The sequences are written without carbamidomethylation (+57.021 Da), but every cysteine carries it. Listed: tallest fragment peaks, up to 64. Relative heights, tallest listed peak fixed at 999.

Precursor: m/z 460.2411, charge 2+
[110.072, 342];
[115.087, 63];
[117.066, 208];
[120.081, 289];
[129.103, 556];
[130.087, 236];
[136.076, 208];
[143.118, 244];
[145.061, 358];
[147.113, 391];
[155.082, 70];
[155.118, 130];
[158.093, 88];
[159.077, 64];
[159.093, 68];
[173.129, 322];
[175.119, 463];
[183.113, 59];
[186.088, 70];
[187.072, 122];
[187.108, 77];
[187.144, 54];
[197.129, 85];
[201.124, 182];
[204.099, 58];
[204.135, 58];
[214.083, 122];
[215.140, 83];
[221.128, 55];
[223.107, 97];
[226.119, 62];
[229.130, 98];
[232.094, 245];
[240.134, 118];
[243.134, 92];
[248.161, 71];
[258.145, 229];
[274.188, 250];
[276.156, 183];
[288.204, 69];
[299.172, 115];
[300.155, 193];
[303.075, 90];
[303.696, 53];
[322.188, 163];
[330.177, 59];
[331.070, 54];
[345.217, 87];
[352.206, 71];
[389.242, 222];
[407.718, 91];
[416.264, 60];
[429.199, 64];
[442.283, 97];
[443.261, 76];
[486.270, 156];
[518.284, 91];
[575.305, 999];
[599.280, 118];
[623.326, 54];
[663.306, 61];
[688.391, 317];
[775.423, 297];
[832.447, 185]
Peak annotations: y(5) 575.31 | y(1)-H2O 129.10 | y(1) 147.11 | b(2) 145.06 | int SL-CO 173.13 | y(6) 688.39 | y(7) 775.42 | b(3) 232.09 | y(1)-NH3 130.09 | y(2)-H2O 258.15 | y(3) 389.24 | a(2) 117.07 | int LGE 300.16 | y(8) 832.45 | y(2) 276.16 | int SL 201.12 | b(3)-H2O 214.08 | int GE 187.07 | int EL 243.13 | y(8)-H2O^2 407.72 | y(4) 518.28 | int EL-CO 215.14 | int GE-CO 159.08 | int GELE 429.20 | int SL-H2O 183.11 | a(3) 204.10
Proposed peptide: SGSLGELEK (high)
PTMs: none; Molecular formula: C38H66N10O16; Calculated monoisotopic mass: 918.4658 Da; Mass error: +2.0 ppm; Bond coverage: 8 of 8; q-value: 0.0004; Neutral mass: 918.468 Da

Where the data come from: The protease here was trypsin. Peptides were fragmented with HCD and the spectra were recorded on Orbitrap Fusion Lumos.